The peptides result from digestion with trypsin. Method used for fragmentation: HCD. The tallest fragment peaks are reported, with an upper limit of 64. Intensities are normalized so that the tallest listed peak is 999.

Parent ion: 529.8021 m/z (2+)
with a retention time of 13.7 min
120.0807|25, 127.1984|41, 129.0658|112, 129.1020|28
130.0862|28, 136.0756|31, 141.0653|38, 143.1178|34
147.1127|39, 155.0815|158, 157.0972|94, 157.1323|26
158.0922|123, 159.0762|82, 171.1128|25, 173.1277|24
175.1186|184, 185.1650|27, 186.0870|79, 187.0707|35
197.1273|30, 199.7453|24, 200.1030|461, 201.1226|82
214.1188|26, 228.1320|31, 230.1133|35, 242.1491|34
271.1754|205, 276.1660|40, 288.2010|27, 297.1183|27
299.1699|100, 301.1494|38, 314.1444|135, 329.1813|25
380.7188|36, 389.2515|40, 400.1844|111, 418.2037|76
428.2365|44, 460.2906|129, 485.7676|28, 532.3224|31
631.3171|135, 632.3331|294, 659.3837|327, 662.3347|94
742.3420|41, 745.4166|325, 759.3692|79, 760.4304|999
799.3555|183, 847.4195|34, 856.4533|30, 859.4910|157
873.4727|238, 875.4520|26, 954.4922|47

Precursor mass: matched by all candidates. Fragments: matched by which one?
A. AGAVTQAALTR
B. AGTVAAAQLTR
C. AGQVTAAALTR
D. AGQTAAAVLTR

A, that is, AGAVTQAALTR.

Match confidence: 0.99
Ions assigned:
  760.43 y7
  200.10 b3
  659.38 y6
  271.18 a4
  175.12 y1
  859.49 y8
  460.29 y4
  158.09 y1-NH3
  129.07 b2
  299.17 b4
  201.12 int VT
  276.17 y2
  389.25 y3
  301.15 int TQA
  380.72 y7++
  230.11 int TQ
  143.12 int AV-CO
  228.13 int GAV
  485.77 y10-NH3++
  171.11 int AV
  329.18 int VTQ
  173.13 int VT-CO